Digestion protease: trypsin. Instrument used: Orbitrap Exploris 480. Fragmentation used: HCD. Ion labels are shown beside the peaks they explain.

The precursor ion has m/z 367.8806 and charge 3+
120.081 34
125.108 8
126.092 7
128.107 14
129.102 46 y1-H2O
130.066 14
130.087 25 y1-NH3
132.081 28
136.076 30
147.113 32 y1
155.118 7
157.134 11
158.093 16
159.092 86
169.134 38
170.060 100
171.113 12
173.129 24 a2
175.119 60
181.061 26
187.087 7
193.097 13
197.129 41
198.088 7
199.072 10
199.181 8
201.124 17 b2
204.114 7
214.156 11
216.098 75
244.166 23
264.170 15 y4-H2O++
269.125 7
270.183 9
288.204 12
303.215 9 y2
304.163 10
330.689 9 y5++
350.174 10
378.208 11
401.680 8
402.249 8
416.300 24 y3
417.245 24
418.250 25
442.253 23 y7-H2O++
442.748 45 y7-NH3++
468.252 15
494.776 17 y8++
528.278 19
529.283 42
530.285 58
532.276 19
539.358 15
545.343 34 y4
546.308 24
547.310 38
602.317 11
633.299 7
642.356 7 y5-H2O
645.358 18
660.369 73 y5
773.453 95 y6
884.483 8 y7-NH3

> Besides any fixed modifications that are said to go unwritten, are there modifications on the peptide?
No reportable modification.

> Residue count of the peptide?
It contains 9 residues.

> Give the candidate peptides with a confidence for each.
LSQLDELRK, 99%